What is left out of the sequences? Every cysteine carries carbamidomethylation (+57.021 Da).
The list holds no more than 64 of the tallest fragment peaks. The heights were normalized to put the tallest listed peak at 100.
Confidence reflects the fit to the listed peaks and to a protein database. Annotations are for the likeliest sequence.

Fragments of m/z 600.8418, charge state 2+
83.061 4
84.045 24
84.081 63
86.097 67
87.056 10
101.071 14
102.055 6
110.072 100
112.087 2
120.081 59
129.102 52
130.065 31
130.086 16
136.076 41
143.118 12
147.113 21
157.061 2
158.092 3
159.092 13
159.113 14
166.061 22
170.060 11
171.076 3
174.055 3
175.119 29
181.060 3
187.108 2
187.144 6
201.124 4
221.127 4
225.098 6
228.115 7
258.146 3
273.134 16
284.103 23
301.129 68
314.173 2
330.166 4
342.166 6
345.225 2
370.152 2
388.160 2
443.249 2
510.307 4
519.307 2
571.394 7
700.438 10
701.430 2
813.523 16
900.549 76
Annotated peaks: 175.119 [y1]; 345.225 [y3]; 571.394 [y5]; 700.438 [y6]; 813.523 [y7]; 900.549 [y8]; 519.307 [y9(2+)]; 301.129 [b2]; 388.160 [b3]; 158.092 [y1-NH3]; 510.307 [y9-H2O(2+)]; 370.152 [b3-H2O]; 273.134 [a2]; 201.124 [internal SI]; 225.098 [internal HS]; 330.166 [internal SIE]; 443.249 [internal SIEI]; 84.045 [Imm-E-H2O]; 86.097 [Imm-L/I]; 102.055 [Imm-E]; 110.072 [Imm-H]; 112.087 [Imm-R-NH3]; 136.076 [Imm-Y]
Interpretation: YHSIEILVAR (confidence 0.99)
Theoretical neutral mass: 1199.6663 Da | Error: +2.3 ppm | Explained intensity: 55% | Backbone bonds with an ion: 7 of 9 | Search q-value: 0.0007 | Order not fixed by the main ion series: V8-A9

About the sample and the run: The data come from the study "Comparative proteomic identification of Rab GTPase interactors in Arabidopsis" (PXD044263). Derived from Arabidopsis thaliana. Conditions of this sample: strain: Col-0; material: roots; treatment: naphthyl acetic acid; dose: 5 µM; time: 3 days after treatment (17 days growth); medium: 0.3x Murashige and Skoog, 1% sucrose, liquid; extract: anti-GFP co-immunoprecipitation of crosslinked microsomes. The digestion used trypsin. The instrument in this experiment was Q Exactive.